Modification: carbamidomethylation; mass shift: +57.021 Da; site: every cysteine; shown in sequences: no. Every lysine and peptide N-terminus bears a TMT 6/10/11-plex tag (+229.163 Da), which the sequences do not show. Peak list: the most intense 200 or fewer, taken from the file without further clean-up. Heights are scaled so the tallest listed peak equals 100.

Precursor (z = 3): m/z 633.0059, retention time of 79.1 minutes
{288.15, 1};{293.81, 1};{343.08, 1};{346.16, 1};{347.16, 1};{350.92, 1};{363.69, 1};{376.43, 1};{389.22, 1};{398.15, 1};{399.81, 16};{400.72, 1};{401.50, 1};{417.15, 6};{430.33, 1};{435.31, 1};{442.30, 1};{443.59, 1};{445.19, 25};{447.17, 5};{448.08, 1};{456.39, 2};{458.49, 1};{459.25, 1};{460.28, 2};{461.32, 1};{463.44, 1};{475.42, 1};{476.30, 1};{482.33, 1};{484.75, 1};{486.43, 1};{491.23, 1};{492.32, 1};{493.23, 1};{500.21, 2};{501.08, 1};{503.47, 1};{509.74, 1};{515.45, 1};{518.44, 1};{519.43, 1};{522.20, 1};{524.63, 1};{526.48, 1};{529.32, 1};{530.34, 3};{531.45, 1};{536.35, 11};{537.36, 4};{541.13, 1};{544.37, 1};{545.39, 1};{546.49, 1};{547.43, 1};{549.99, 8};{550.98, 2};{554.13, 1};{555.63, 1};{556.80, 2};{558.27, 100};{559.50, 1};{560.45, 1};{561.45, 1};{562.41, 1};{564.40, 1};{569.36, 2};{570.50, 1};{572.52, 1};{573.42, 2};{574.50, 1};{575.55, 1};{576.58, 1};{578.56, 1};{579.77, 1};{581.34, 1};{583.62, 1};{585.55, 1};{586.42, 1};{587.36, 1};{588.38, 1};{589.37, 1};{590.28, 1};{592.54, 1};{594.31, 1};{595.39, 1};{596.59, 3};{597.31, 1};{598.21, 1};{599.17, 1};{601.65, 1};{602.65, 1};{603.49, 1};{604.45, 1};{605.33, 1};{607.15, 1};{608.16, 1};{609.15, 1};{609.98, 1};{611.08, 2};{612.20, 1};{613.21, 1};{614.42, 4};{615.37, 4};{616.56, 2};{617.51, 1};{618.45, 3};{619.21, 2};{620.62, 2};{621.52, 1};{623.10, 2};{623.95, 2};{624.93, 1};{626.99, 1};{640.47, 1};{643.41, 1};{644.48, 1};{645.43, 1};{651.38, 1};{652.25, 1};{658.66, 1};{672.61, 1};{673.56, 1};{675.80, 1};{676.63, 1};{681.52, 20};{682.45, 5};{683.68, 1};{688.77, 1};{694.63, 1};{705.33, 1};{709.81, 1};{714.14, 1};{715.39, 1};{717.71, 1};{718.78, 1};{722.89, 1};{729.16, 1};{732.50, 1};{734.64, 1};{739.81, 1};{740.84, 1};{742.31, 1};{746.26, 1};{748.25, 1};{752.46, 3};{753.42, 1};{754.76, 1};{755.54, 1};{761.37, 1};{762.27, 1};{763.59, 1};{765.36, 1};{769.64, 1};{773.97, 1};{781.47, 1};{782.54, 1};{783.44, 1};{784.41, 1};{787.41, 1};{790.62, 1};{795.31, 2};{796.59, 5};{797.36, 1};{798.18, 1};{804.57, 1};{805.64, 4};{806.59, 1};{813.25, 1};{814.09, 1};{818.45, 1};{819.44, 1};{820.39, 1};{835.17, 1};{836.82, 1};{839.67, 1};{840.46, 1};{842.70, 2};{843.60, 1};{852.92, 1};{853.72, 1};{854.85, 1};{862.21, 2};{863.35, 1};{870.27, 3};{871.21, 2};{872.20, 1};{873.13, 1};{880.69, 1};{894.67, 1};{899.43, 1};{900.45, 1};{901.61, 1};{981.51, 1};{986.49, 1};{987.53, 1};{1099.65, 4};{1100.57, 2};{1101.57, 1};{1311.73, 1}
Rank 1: AERPDLSFTDFTLR
Est. probability: 99%
PTMs: only the fixed ones | Elemental formula: C82[13C]4H134N21[15N]O26 | Monoisotopic mass: 1895.9944 Da | Cleavages seen: 4 of 13 | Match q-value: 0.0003
Interpreted peaks:
399.81	b5^2
536.35	y4
537.36	y4 13C
549.99	y9^2
558.27	a3
573.42	b8^2
681.52	b10^2
752.46	y6
753.42	y6 13C
796.59	b12-H2O^2
805.64	b12^2
1099.65	y9
1100.57	y9 13C

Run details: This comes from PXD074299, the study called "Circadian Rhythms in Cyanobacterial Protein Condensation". Organism(s): Synechococcus elongatus PCC 7942 = FACHB-805. Conditions of this sample: strain: PCC 7942; time: dawn; extract: insoluble pellet fraction. Protein cleavage by trypsin. Instrument: Orbitrap Fusion Lumos; fragmentation: CID. Fragment tolerance: 0.5 m/z.